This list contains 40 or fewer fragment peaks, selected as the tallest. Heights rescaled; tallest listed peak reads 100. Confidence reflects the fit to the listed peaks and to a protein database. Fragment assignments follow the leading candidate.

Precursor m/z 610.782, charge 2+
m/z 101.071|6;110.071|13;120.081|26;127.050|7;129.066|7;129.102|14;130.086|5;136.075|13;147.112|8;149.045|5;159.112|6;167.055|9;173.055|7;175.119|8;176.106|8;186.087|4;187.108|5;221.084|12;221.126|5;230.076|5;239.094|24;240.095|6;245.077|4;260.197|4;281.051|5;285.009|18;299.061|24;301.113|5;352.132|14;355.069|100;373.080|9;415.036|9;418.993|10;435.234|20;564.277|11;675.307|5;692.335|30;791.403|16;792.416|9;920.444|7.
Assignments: 692.335 (y5); 435.234 (y3); 791.403 (y6); 136.075 (Imm-Y); 564.277 (y4); 175.119 (y1); 129.066 (b2); 920.444 (y7); 101.071 (a2); 301.113 (b4); 675.307 (y5-NH3); 230.076 (internal GGD); 186.087 (b3)
Call: AGGDEVQEPYR
Estimated confidence: 0.99
Other possibilities: none in contention
PTMs: none; Calculated monoisotopic mass: 1219.5469 Da; Share of listed intensity explained: 27%; Bonds covered: 8 of 10; Order not fixed by the main ion series: A1-G2, P9-Y10

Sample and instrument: Protease used: trypsin. Spectra from Q Exactive HF.